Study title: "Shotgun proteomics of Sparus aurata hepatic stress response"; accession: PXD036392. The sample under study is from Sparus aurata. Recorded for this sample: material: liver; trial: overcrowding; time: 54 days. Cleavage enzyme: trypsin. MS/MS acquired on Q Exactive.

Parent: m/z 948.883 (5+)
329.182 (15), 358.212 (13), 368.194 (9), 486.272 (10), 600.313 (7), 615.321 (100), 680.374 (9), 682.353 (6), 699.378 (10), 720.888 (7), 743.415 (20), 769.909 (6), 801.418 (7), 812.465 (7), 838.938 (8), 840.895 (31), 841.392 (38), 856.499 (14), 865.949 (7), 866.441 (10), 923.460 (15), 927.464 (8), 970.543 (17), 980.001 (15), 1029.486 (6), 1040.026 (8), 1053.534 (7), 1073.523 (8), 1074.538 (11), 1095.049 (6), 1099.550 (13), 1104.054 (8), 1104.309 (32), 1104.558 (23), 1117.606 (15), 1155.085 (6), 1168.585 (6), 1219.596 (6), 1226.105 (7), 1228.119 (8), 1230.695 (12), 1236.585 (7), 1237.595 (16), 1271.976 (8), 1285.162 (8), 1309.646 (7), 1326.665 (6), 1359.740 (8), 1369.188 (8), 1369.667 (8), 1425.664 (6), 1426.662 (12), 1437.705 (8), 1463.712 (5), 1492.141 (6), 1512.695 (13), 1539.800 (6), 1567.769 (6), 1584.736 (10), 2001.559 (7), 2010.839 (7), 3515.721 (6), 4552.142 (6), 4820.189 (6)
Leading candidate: TNIPFLQNVLSNHQFLHSTVDTQFIDENQELFNLKPTQNR
Match confidence: 90%
Other possibilities: none in contention
Elemental formula: C211H323N59O66
Share of listed intensity explained: 44%
Bonds covered: 17 of 39
Assigned peaks:
b3: 329.182
IPF internal: 358.212
PFLQ internal: 486.272
PFLQN internal: 600.313
y5: 615.321
y11++: 680.374
PFLQNV internal: 699.378
y6: 743.415
y13++: 801.418
y7: 856.499
y14++: 865.949
y15++: 923.460
y8: 970.543
y16++: 980.001
y17++: 1053.534
y9: 1117.606
y10: 1230.695
y33+++: 1309.646
y11: 1359.740
y23++: 1369.188
y24++: 1437.705
y26++: 1567.769